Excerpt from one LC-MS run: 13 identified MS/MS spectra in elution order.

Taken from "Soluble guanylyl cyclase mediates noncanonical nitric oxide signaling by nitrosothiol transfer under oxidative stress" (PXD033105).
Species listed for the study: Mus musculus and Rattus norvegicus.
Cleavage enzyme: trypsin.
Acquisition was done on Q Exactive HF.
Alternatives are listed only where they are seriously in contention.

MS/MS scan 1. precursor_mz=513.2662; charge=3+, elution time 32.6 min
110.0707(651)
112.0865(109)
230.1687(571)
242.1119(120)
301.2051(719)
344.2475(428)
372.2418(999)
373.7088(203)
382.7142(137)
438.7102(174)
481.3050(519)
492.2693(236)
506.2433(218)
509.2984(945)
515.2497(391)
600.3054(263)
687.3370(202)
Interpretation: (+229.16)-AAHPGTSSPSRPGS
Conf.: very likely, 90%
Competing matches: nothing close
Molecular formula: C61[13C]4H105N20[15N]O22
Order not shown by the fragments: P4-T6, P9-S14
Interpreted peaks:
Imm-H	110.0707
Imm-R-NH3	112.0865
tag ion	230.1687
y3-H2O	242.1119
b1	301.2051
a2	344.2475
b2	372.2418
b6-H2O++	373.7088
b6++	382.7142
a3	481.3050
y11-H2O++	506.2433
b3	509.2984
y11++	515.2497
y6	600.3054
y7	687.3370

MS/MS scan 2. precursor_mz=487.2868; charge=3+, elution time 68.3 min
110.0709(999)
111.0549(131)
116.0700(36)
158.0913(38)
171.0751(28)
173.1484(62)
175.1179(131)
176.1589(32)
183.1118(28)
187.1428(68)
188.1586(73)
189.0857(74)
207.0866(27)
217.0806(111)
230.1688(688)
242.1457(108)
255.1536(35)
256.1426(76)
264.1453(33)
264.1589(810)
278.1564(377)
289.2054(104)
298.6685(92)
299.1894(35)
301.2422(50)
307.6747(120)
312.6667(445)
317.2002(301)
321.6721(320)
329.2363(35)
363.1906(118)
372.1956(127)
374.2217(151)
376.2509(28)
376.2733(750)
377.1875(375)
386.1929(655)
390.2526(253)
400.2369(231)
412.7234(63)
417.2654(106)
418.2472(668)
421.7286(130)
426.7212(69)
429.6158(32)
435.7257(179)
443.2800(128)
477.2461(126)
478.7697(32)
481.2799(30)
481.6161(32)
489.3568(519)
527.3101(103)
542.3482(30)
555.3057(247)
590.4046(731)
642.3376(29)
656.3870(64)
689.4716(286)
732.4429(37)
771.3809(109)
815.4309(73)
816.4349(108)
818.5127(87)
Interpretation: (+229.16)-STHSEVTLK(+229.16)
Conf.: near certain, 99%
Competing matches: nothing close
Molecular formula: C58[13C]8H112N14[15N]2O20
Order not shown by the fragments: none
Interpreted peaks:
Imm-H	110.0709
int SE-CO	189.0857
int SE	217.0806
tag ion	230.1688
b3++	278.1564
a1	289.2054
b4-H2O++	312.6667
b1	317.2002
b4++	321.6721
y1	376.2733
b5-H2O++	377.1875
b5++	386.1929
a2	390.2526
b2-H2O	400.2369
b2	418.2472
b6-H2O++	426.7212
b6++	435.7257
b7-H2O++	477.2461
parent-H2O+++	481.2799
parent-H2O+++ M+1	481.6161
y2	489.3568
a3	527.3101
b3	555.3057
y3	590.4046
b4	642.3376
y4	689.4716
b5	771.3809
y5	818.5127

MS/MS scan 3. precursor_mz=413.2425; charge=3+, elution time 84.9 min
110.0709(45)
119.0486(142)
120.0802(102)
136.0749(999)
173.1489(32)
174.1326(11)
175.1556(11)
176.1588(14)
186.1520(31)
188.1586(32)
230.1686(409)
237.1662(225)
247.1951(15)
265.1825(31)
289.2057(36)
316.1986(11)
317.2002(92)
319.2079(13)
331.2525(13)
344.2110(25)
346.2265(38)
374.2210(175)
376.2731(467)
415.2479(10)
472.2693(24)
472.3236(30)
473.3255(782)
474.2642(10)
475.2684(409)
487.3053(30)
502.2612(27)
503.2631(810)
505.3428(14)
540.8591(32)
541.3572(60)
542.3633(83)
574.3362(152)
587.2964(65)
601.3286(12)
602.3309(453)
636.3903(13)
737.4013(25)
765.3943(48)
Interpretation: (+229.16)-SGEVYPK(+229.16)
Conf.: near certain, 99%
Competing matches: nothing close
Molecular formula: C51[13C]8H94N10[15N]2O16
Order not shown by the fragments: none
Interpreted peaks:
Imm-Y	136.0749
tag ion	230.1686
y2++	237.1662
a1	289.2057
b1	317.2002
a2	346.2265
b2	374.2210
y1	376.2731
y2	473.3255
a3	475.2684
b3	503.2631
a4	574.3362
b4	602.3309
y3	636.3903
a5	737.4013
b5	765.3943

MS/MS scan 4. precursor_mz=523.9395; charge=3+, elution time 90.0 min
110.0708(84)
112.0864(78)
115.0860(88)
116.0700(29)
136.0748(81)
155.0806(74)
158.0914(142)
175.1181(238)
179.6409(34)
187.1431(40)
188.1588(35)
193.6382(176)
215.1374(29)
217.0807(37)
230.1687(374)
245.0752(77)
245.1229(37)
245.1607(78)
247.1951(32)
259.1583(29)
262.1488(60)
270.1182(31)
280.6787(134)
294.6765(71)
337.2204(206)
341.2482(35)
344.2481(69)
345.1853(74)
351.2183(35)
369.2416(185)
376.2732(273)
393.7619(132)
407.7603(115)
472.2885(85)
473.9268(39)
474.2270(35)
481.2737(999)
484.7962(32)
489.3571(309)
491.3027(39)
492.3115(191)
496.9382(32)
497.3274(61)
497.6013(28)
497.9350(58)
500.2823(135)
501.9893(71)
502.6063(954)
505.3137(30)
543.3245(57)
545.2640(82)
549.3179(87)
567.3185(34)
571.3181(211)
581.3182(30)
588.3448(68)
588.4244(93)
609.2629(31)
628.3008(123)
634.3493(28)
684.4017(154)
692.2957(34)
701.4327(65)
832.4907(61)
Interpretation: (+229.16)-RMALLM(+15.99)AEM(+15.99)SR
Conf.: near certain, 99%
Competing matches: nothing close
Molecular formula: C61[13C]4H117N18[15N]O19S3
Order not shown by the fragments: A7-E8
Interpreted peaks:
Imm-R-NH3	112.0864
y1-NH3	158.0914
y1	175.1181
b1++	193.6382
tag ion	230.1687
y2-NH3	245.1229
b2++	259.1583
y2	262.1488
b3++	294.6765
y3-CH4SO	345.1853
b4++	351.2183
b5++	407.7603
y4-CH4SO	474.2270
b6++	481.2737
b2-NH3	500.2823
parent-CH4SO+++	502.6063
y5-CH4SO	545.2640
b3-NH3	571.3181
b8++	581.3182
b3	588.3448
y5	609.2629
b4-NH3	684.4017
y6-CH4SO	692.2957
b4	701.4327

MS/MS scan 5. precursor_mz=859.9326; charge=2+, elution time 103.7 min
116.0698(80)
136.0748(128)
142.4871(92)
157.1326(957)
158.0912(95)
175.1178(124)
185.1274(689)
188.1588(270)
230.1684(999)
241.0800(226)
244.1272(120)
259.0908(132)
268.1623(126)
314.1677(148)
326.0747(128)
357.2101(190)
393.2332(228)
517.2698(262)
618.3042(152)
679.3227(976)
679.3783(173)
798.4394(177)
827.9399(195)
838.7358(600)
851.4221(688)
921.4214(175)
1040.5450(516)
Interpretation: (+229.16)-YGNDQNPLAPSTGR
Conf.: very likely, 90%
Competing matches: nothing close
Molecular formula: C70[13C]4H116N21[15N]O25
Order not shown by the fragments: G2-D4, Q5-N6, P7-A9, P10-G13
Interpreted peaks:
Imm-Y	136.0748
y1-NH3	158.0912
y1	175.1178
tag ion	230.1684
b1	393.2332
y5	517.2698
b4	679.3227
y8	798.4394
parent-NH3++	851.4221
b6	921.4214
y10	1040.5450

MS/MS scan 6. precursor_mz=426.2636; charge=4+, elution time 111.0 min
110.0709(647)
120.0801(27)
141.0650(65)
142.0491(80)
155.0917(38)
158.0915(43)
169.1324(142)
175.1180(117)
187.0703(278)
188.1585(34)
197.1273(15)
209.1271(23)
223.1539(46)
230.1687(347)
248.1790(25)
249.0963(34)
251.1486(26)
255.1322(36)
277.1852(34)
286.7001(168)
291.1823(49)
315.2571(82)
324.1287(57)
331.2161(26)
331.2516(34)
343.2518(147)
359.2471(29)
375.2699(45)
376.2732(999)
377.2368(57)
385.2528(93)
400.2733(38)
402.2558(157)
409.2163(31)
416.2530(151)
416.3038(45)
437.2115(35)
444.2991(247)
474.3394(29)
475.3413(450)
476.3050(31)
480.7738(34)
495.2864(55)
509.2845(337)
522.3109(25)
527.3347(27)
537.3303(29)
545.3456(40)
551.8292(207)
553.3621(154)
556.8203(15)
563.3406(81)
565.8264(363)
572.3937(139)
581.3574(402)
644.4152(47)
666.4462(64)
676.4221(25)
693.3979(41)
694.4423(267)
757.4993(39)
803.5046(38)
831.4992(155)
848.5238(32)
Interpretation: (+229.16)-LTHLHEGLPVK(+229.16)
Conf.: near certain, 99%
Competing matches: nothing close
Molecular formula: C73[13C]8H134N18[15N]2O19
Order not shown by the fragments: none
Interpreted peaks:
Imm-H	110.0709
int PV-CO	169.1324
int EG	187.0703
int PV	197.1273
int HL-CO	223.1539
tag ion	230.1687
int HL	251.1486
y3++	286.7001
b3++	291.1823
a1	315.2571
int HEG	324.1287
b1	343.2518
y1-NH3	359.2471
y1	376.2732
b5++	416.2530
a2	416.3038
int LHEG	437.2115
b2	444.2991
y2	475.3413
b6++	480.7738
b7++	509.2845
a3	553.3621
b8-H2O++	556.8203
b8++	565.8264
y3	572.3937
b3	581.3574
a4	666.4462
b4	694.4423
a5	803.5046
b5	831.4992
Another precursor seems to contribute: (+229.16)-TLTVLHPLR (3+, m/z 426.94): y1 175.1180, y3 385.2528, y4 522.3109, b3 545.3456, b4 644.4152, b5 757.4993

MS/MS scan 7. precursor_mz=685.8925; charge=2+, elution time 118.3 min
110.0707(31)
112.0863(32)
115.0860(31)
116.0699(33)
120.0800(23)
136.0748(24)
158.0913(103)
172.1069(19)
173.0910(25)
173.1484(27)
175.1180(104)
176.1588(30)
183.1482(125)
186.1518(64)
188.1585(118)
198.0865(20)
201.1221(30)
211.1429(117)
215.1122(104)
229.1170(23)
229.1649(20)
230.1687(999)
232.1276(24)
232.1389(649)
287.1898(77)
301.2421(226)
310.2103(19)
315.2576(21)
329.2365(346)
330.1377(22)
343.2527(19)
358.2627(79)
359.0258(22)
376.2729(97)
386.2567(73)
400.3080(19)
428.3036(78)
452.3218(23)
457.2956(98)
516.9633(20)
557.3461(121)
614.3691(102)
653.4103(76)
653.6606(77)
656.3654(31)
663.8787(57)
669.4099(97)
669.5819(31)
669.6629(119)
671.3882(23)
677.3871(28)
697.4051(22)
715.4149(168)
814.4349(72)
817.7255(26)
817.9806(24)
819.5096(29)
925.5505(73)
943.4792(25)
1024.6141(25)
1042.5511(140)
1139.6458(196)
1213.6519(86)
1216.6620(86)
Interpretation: (+229.16)-VVEGTPLVDGR
Conf.: near certain, 99%
Competing matches: nothing close
Molecular formula: C57[13C]4H104N15[15N]O19
Order not shown by the fragments: P6-L7
Interpreted peaks:
Imm-R-NH3	112.0863
y1-NH3	158.0913
y1	175.1180
int PL-CO	183.1482
int VE-CO	201.1221
int PL	211.1429
y2-NH3	215.1122
int VE	229.1170
tag ion	230.1687
y2	232.1389
a1	301.2421
int PLV	310.2103
b1	329.2365
y3-NH3	330.1377
a2	400.3080
b2	428.3036
b3	557.3461
b4	614.3691
y6	656.3654
b5-H2O	697.4051
b5	715.4149
y8	814.4349
b7	925.5505
y9	943.4792
b8	1024.6141
y10	1042.5511
b9	1139.6458

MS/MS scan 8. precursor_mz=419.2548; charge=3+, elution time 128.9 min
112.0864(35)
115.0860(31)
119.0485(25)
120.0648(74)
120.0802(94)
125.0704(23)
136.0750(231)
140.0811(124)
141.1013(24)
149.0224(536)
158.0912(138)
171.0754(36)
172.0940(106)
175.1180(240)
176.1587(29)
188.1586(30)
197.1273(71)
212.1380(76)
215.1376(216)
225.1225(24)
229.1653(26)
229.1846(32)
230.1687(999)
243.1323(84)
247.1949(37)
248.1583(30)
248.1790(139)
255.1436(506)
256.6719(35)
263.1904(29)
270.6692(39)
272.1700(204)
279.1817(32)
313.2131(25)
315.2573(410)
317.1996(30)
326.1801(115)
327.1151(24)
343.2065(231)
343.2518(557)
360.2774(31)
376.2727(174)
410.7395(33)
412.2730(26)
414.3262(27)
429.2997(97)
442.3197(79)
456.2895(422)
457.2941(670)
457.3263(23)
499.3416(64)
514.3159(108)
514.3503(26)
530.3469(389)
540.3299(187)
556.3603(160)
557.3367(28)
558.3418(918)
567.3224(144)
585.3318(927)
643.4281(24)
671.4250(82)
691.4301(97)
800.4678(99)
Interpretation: (+229.16)-INTIEIAPR
Conf.: near certain, 99%
Competing matches: nothing close
Molecular formula: C53[13C]4H99N14[15N]O16
Order not shown by the fragments: none
Interpreted peaks:
Imm-R-NH3	112.0864
y1-NH3	158.0912
y1	175.1180
int TI-H2O	197.1273
int TI	215.1376
int IE-H2O	225.1225
tag ion	230.1687
int IE	243.1323
y2-NH3	255.1436
y2	272.1700
a1	315.2573
y3-NH3	326.1801
y3	343.2065
b1	343.2518
a2	429.2997
y4	456.2895
b2	457.2941
a3	530.3469
b3-H2O	540.3299
b3	558.3418
y5-H2O	567.3224
y5	585.3318
a4	643.4281
b4	671.4250
b5	800.4678

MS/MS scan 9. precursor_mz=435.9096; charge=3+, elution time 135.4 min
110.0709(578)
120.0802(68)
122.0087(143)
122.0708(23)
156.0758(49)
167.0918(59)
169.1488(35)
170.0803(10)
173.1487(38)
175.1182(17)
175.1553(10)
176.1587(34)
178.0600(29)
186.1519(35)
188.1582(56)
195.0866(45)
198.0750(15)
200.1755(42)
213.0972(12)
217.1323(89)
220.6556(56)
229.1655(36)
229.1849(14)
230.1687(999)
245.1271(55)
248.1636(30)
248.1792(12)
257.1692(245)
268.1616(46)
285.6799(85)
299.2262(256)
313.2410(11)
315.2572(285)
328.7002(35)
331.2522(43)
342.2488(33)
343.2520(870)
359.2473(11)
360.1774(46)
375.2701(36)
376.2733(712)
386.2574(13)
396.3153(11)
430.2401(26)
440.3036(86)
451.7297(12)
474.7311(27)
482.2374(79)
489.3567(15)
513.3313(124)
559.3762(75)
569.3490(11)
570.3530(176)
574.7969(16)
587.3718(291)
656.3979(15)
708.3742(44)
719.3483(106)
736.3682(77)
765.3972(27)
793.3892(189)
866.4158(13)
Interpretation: (+229.16)-LPFC(+45.99)GHK(+229.16)
Conf.: near certain, 99%
Competing matches: nothing close
Molecular formula: C54[13C]8H98N12[15N]2O12S2
Order not shown by the fragments: none
Interpreted peaks:
Imm-H	110.0709
Imm-F	120.0802
int GH-CO	167.0918
int GH	195.0866
int PF-CO	217.1323
tag ion	230.1687
int PF	245.1271
y2++	257.1692
y3++	285.6799
a1	315.2572
b1	343.2520
y1-NH3	359.2473
y4++	360.1774
y1	376.2733
b2	440.3036
y6++	482.2374
y2	513.3313
a3	559.3762
y3	570.3530
b3	587.3718
a4	708.3742
y4	719.3483
b4	736.3682
a5	765.3972
b5	793.3892
y5	866.4158

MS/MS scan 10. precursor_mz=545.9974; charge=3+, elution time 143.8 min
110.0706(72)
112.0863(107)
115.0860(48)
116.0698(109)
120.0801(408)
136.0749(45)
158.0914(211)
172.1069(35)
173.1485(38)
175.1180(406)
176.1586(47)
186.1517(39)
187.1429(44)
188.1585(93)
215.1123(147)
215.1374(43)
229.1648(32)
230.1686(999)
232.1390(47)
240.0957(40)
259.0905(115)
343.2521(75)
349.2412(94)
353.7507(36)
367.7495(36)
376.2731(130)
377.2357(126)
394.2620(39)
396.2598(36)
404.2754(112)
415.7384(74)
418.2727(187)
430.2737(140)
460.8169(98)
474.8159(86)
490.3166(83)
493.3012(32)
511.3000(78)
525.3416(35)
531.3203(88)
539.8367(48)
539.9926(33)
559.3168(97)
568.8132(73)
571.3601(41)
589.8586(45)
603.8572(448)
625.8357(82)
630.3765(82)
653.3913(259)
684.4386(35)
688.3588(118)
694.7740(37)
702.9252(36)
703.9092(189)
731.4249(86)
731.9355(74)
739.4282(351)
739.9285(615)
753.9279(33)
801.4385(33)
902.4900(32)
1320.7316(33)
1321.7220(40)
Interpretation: (+229.16)-FK(+229.16)TIEEVVGR
Conf.: near certain, 99%
Competing matches: nothing close
Molecular formula: C69[13C]8H128N16[15N]2O20
Order not shown by the fragments: none
Interpreted peaks:
Imm-R-NH3	112.0863
Imm-F	120.0801
y1-NH3	158.0914
y1	175.1180
y2-NH3	215.1123
tag ion	230.1686
y2	232.1390
a1	349.2412
b2++	367.7495
b1	377.2357
b3++	418.2727
y4	430.2737
b4++	474.8159
parent-H2O+++	539.9926
y5	559.3168
b6++	603.8572
y9++	630.3765
b7++	653.3913
y6	688.3588
b8++	702.9252
y7	801.4385
y8	902.4900

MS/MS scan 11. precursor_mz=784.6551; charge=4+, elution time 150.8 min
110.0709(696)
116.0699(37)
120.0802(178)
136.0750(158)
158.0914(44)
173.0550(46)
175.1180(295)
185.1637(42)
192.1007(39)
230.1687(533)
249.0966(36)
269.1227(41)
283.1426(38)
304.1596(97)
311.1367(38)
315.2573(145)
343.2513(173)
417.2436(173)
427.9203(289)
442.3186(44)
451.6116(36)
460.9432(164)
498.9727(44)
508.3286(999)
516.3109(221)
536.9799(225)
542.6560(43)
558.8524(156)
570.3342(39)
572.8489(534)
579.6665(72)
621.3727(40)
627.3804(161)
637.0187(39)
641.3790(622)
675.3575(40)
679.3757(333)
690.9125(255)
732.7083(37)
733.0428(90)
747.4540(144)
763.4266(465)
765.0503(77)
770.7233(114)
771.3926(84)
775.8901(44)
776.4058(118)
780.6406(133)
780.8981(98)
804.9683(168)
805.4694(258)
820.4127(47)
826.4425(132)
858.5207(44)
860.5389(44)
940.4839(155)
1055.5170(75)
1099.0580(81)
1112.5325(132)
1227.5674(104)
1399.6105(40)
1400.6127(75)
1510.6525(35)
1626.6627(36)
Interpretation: (+229.16)-IVK(+229.16)TDEHVIDQGDDGDNFYVIER
Conf.: near certain, 99%
Competing matches: nothing close
Molecular formula: C132[13C]8H217N33[15N]2O46
Order not shown by the fragments: K3-D5, G12-D13
Interpreted peaks:
Imm-H	110.0709
Imm-F	120.0802
Imm-Y	136.0750
y1-NH3	158.0914
int GD	173.0550
y1	175.1180
tag ion	230.1687
int FY-CO	283.1426
y2	304.1596
int FY	311.1367
a1	315.2573
b1	343.2513
y3	417.2436
b7+++	427.9203
b2	442.3186
b8+++	460.9432
b5++	508.3286
y4	516.3109
b10+++	536.9799
b6++	572.8489
b11+++	579.6665
b13+++	637.0187
b7++	641.3790
b14+++	675.3575
y5	679.3757
b8++	690.9125
b16+++	732.7083
b16+++ M+1	733.0428
b9++	747.4540
b17+++	770.7233
b10++	804.9683
b10++ M+1	805.4694
y6	826.4425
y7	940.4839
y8	1055.5170
y9	1112.5325
y10	1227.5674
y12	1399.6105

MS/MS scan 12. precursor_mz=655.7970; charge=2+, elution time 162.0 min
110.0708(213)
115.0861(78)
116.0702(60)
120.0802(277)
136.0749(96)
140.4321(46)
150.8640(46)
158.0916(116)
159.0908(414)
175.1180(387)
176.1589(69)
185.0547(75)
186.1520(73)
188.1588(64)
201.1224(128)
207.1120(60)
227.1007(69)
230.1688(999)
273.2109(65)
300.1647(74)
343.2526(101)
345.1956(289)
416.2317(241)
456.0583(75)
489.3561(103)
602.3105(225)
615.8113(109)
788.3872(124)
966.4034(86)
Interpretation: (+229.16)-DAWWC(+45.99)QAR
Conf.: near certain, 98%
Competing matches: nothing close
Molecular formula: C55[13C]4H84N15[15N]O14S2
Order not shown by the fragments: C5-A7
Interpreted peaks:
y1-NH3	158.0916
Imm-W	159.0908
y1	175.1180
tag ion	230.1688
b1	345.1956
b2	416.2317
b3	602.3105
b4	788.3872
y7	966.4034

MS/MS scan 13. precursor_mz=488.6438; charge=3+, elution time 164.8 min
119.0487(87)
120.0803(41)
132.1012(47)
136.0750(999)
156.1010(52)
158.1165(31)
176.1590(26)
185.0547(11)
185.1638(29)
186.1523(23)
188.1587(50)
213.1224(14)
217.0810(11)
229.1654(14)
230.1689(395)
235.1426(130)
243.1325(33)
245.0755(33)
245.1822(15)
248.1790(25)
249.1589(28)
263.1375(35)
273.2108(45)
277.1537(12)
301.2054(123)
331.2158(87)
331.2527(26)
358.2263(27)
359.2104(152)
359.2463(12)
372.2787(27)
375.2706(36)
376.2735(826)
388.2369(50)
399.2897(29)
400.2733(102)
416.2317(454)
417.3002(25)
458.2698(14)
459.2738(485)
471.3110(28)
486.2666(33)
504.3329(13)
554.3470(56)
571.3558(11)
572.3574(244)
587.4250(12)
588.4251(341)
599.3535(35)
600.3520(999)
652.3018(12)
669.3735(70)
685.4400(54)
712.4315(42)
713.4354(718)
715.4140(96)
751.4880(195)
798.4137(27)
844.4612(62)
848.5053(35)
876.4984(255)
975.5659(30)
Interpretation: (+229.16)-EGAIIYVIK(+229.16)
Conf.: near certain, 99%
Competing matches: nothing close
Molecular formula: C64[13C]8H120N12[15N]2O17
Order not shown by the fragments: A3-I4
Interpreted peaks:
Imm-Y	136.0750
tag ion	230.1689
int YV-CO	235.1426
y2++	245.1822
int IY-CO	249.1589
int YV	263.1375
int IY	277.1537
a1	331.2158
b1	359.2104
y1-NH3	359.2463
y1	376.2735
a2	388.2369
b2	416.2317
a3	459.2738
a4	572.3574
y3	588.4251
b4	600.3520
a5	685.4400
b5	713.4354
y4	751.4880
a6	848.5053
b6	876.4984
b7	975.5659